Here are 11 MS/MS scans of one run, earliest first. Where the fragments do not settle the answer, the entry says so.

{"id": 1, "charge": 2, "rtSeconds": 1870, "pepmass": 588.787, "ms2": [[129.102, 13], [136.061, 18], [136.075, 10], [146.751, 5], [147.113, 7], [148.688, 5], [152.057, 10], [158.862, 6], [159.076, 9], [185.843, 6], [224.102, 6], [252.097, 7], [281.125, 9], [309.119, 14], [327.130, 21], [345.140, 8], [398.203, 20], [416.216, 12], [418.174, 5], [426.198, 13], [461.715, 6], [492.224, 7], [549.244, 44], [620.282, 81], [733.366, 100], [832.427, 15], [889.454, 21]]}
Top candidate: EGTGVIAGGPM(diox)R
How sure: 85%
Not ruled out: other (prob. 15%)
Molecular formula: C47H81N15O18S
Calculated mass: 1175.5605 Da
Residues whose order the peaks leave open: E1-T3, G9-R12
Ion assignments: 159.076 is a2 | 327.130 is b4-18 | 345.140 is b4 | 418.174 is y3-17 | 426.198 is b5-18 | 492.224 is y4 | 549.244 is y5 | 620.282 is y6 | 733.366 is y7 | 832.427 is y8 | 889.454 is y9

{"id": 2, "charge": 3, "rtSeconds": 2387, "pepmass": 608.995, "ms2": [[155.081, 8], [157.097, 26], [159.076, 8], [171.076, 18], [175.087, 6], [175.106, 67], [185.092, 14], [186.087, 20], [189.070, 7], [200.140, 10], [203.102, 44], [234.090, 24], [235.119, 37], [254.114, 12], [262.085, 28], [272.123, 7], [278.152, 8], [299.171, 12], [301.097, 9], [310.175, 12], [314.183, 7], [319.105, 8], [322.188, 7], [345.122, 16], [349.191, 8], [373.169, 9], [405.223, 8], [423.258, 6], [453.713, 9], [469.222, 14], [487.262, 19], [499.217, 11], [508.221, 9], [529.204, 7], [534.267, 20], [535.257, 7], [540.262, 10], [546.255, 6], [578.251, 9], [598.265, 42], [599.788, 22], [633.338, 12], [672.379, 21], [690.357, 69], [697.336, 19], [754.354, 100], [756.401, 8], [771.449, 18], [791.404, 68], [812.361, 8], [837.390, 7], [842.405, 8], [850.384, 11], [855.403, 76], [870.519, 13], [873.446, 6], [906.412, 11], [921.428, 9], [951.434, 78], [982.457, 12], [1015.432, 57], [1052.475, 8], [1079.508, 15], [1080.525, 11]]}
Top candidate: AKNPNDW(ox)IVVGKPQSR
How sure: 40%
Not ruled out: other (prob. 60%)
Ion assignments: 200.140 is b2 | 314.183 is b3 | 487.262 is y4 | 672.379 is y6 | 756.401 is y13^2 | 771.449 is y7 | 870.519 is y8

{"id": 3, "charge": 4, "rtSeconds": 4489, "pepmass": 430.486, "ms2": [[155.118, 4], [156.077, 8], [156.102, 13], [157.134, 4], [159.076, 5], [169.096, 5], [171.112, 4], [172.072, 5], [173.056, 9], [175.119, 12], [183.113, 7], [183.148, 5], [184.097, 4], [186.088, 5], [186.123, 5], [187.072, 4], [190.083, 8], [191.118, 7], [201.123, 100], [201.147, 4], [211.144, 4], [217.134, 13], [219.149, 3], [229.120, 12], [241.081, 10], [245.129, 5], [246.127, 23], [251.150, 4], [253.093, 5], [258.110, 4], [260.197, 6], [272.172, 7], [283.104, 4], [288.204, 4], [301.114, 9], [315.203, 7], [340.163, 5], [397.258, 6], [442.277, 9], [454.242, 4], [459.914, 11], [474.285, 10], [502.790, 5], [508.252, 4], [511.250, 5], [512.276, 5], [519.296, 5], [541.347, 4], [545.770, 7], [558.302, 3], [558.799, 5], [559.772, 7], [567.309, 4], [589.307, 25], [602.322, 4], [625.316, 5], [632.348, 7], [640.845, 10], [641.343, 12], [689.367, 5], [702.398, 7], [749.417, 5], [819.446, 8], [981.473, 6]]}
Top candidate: DILPFEK(cam)GLHDHLK
How sure: 65%
Not ruled out: DILPFEKGLH(cam)DHLK (prob. 5%); other (prob. 30%)
Ion assignments, assuming the first: 201.123 is a2 | 229.120 is b2 | 260.197 is y2 | 397.258 is y3 | 459.914 is y11^3 | 502.790 is y8^2 | 512.276 is y4 | 558.302 is y9-18^2 | 558.799 is y9-17^2 | 567.309 is y9^2 | 640.845 is y10^2 | 641.343 is y10^2 13C | 689.367 is y11^2 | 819.446 is y7

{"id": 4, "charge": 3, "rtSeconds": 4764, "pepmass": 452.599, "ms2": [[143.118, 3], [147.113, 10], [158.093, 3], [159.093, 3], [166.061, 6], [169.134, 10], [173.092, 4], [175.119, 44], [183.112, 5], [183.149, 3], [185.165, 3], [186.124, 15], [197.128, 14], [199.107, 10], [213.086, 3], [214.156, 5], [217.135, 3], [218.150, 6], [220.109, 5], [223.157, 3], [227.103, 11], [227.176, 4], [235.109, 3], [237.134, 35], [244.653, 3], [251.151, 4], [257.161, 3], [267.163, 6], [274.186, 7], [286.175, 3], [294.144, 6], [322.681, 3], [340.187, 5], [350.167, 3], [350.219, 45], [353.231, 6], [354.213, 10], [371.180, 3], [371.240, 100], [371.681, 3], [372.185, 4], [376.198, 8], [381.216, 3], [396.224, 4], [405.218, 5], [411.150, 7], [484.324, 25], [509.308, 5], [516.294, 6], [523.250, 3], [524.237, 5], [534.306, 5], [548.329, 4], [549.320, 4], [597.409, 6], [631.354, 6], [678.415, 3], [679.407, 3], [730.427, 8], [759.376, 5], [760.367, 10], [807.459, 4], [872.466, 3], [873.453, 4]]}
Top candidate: VHLPSQD(-h2o)ILPVR
How sure: 55%
Not ruled out: VHLPS(-h2o)QDILPVR (prob. 30%); other (prob. 15%)
Ion assignments, assuming the first: 158.093 is y1-17 | 169.134 is int. PV-28 | 175.119 is y1 | 186.124 is y3^2 | 197.128 is int. PV | 223.157 is int. HL-28 | 227.176 is int. IL | 237.134 is b2 | 251.151 is int. HL | 257.161 is y2-17 | 274.186 is y2 | 322.681 is b6-18^2 | 350.219 is b3 | 353.231 is y3-18 | 354.213 is y3-17 | 371.240 is y3 | 371.681 is b7-17^2 | 484.324 is y4 | 516.294 is b5-18 | 523.250 is int. PSQD(-h2o)I | 534.306 is b5 | 597.409 is y5 | 759.376 is b7 | 872.466 is b8

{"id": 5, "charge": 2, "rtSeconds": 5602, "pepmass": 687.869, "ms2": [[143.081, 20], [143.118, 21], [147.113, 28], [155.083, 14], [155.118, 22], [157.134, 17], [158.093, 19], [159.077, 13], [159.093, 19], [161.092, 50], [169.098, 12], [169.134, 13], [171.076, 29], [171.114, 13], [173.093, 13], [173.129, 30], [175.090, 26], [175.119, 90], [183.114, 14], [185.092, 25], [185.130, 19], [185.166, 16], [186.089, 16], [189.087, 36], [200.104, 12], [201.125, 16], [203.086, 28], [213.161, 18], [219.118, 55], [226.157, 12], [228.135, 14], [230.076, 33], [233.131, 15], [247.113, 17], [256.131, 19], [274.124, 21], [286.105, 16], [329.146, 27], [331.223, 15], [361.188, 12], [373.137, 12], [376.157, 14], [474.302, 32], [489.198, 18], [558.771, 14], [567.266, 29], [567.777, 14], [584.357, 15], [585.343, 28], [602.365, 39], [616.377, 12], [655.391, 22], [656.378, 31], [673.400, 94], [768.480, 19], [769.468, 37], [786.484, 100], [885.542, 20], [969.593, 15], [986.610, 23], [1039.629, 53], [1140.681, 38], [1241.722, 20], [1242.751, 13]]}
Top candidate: not identified

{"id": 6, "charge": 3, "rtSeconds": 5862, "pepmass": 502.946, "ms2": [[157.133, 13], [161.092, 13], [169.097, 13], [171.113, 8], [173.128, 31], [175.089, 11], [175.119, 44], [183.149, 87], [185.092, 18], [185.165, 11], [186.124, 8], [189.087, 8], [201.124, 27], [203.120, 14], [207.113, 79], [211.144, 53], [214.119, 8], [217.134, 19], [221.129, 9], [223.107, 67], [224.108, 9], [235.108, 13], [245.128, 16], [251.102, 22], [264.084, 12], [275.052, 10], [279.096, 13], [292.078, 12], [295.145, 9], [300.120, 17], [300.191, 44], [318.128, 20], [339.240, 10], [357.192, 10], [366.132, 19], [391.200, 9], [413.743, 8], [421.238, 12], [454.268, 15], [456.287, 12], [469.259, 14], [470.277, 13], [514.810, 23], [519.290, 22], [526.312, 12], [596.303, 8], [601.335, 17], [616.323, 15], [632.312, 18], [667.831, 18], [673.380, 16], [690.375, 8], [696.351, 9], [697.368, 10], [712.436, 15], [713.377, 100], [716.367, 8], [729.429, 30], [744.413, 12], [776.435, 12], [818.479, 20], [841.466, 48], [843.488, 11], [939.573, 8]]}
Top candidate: LSYDPIKDFKPIA
How sure: 75%
Not ruled out: other (prob. 25%)
Ion assignments: 173.128 is a2 | 201.124 is b2 | 300.191 is y3 | 514.810 is y9^2 | 690.375 is y6 | 697.368 is y12^2 | 818.479 is y7

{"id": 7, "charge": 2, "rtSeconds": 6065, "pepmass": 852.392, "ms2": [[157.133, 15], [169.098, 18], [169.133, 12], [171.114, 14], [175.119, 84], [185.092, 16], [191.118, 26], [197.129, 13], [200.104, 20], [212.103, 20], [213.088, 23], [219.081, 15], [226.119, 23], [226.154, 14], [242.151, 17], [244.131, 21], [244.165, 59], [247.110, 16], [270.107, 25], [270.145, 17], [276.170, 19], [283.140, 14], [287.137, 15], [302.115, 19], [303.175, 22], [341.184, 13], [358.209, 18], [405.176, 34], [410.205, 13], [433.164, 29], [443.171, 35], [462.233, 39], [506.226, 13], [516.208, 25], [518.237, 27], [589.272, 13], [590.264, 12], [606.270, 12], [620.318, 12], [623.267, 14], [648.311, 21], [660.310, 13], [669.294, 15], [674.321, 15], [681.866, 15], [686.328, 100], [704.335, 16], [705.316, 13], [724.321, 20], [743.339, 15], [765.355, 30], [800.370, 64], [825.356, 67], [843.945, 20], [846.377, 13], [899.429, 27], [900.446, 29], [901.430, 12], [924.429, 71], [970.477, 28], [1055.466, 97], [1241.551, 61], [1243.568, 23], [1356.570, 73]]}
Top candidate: AFKDWMVTTAMMDR selected as M+1
How sure: 99%
Molecular formula: C74H115N19O21S3
Calculated mass: 1701.7677 Da
Residues whose order the peaks leave open: A1-K3, A10-D13
Ion assignments: 175.119 is y1 | 191.118 is a2 | 405.176 is int. TTAM | 462.233 is b4 | 620.318 is a5 | 623.267 is y5 | 648.311 is b5 | 724.321 is y6 | 825.356 is y7 | 924.429 is y8 | 1055.466 is y9 | 1241.551 is y10 | 1356.570 is y11

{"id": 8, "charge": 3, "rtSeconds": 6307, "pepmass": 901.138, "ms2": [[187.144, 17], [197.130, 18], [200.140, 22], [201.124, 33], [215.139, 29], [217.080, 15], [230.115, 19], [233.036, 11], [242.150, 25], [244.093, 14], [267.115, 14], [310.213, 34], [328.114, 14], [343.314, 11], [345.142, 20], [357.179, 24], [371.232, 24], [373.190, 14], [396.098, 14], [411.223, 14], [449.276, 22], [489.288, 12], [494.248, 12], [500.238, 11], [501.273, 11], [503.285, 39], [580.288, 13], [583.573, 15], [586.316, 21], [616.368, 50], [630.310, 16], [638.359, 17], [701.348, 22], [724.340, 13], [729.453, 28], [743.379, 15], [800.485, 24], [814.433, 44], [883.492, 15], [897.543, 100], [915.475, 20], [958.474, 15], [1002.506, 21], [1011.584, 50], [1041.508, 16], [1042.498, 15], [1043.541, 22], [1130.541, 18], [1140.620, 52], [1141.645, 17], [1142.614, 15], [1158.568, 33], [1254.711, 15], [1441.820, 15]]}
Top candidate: SLAKGEDITQDTSTLENPAILDQLK selected as M+1
How sure: 99%
Molecular formula: C115H194N30O44
Calculated mass: 2699.3865 Da
Residues whose order the peaks leave open: S1-L2, A3-E6, S13-L15, D22-K25
Ion assignments: 187.144 is int. IT-28 | 197.130 is int. IT-18 | 200.140 is int. AK | 201.124 is b2 | 215.139 is int. IT | 217.080 is int. DT | 230.115 is int. TQ | 242.150 is int. QL | 244.093 is int. QD | 345.142 is int. TQD | 357.179 is int. LEN | 371.232 is y3-17 | 449.276 is y8^2 | 503.285 is y4 | 586.316 is b6 | 616.368 is y5 | 630.310 is b12^2 | 701.348 is b7 | 729.453 is y6 | 800.485 is y7 | 814.433 is b8 | 897.543 is y8 | 915.475 is b9 | 1011.584 is y9 | 1043.541 is b10 | 1140.620 is y10 | 1158.568 is b11

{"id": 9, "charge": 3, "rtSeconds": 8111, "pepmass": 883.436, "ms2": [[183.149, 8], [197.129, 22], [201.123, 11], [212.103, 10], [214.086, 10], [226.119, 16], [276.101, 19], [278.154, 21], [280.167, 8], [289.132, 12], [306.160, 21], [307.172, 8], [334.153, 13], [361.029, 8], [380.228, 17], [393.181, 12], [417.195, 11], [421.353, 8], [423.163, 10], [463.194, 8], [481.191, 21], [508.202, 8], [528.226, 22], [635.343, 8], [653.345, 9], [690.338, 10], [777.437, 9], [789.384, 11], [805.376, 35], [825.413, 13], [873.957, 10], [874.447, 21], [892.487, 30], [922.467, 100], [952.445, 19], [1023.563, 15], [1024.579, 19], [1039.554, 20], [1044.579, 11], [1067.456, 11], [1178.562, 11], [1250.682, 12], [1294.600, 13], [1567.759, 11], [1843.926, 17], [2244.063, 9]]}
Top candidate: WFM(ox)QPVPPK(cam)GLNLDFPLSDDMK
How sure: 70%
Not ruled out: other (prob. 30%)
Ion assignments: 197.129 is int. PV | 201.123 is int. LS | 226.119 is int. QP | 276.101 is int. M(ox)Q | 278.154 is y2 | 306.160 is a2 | 334.153 is b2 | 380.228 is int. PPK(cam) | 393.181 is y3 | 417.195 is b3-64 | 481.191 is b3 | 508.202 is y4 | 805.376 is b6 | 825.413 is y14^2 | 922.467 is b15^2 | 952.445 is y8 | 1294.600 is y11 | 1843.926 is b15

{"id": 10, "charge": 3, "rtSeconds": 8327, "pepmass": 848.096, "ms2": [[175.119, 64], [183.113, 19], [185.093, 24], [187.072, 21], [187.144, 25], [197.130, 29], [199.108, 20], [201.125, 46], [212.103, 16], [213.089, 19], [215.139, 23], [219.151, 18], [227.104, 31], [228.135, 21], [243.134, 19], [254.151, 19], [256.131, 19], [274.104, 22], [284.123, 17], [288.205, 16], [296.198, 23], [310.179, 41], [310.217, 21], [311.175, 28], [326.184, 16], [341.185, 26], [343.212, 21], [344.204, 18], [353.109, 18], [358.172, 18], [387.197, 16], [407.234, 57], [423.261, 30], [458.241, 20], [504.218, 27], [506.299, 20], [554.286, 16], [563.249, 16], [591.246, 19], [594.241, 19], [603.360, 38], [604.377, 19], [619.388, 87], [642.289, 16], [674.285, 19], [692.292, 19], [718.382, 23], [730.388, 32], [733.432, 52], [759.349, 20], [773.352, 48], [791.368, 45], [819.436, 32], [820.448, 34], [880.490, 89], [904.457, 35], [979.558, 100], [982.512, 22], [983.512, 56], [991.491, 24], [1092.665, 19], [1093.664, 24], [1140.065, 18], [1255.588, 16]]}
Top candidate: SPADGYTVLSADN(deam)GTLVFNPVLYK
How sure: 90%
Molecular formula: C116H176N26O38
Calculated mass: 2541.2639 Da
Residues whose order the peaks leave open: S1-P2, D4-Y6, A11-T15, P20-V21, Y23-K24
Ion assignments: 185.093 is b2 | 228.135 is a3 | 256.131 is b3 | 274.104 is int. SAD | 310.179 is y2 | 310.217 is int. PVL | 311.175 is int. NPV | 423.261 is y3 | 458.241 is int. VFNP | 563.249 is a6 | 591.246 is b6 | 619.388 is y5 | 674.285 is b7-18 | 692.292 is b7 | 733.432 is y6 | 773.352 is b8-18 | 791.368 is b8 | 880.490 is y7 | 904.457 is b9 | 979.558 is y8 | 991.491 is b10 | 1092.665 is y9 | 1093.664 is y9 13C

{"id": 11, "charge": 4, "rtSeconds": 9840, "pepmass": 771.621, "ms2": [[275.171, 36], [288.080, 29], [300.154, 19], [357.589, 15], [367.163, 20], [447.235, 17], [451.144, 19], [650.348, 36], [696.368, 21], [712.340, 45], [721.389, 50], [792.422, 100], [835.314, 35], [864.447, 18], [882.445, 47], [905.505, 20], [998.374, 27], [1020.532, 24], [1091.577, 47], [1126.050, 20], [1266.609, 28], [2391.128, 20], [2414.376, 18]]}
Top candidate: GLKPGDAGWPESAYN(deam)GDYIADIAADFLAGK
How sure: 90%
Molecular formula: C140H203N33O46
Calculated mass: 3082.4560 Da
Residues whose order the peaks leave open: G1-G8, P10-A13, Y14-I19, D25-L27, A28-K30
Ion assignments: 275.171 is y3 | 288.080 is int. N(deam)GD | 300.154 is int. IAD | 451.144 is int. YN(deam)GD | 650.348 is y6 | 696.368 is b8 | 721.389 is y7 | 792.422 is y8 | 864.447 is b9-18 | 882.445 is b9 | 905.505 is y9 | 1020.532 is y10 | 1091.577 is y11 | 1266.609 is b13

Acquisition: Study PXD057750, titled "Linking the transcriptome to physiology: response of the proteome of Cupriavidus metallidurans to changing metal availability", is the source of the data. Sample source (organism): Cupriavidus metallidurans CH34. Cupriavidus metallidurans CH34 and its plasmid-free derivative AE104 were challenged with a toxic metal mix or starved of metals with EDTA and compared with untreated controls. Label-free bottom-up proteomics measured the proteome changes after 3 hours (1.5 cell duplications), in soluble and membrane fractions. Sample conditions: medium: Tris-buffered mineral salt medium with sodium gluconate. For digestion, trypsin was used. Fragmentation was carried out by HCD, with Orbitrap Exploris 480 as the instrument.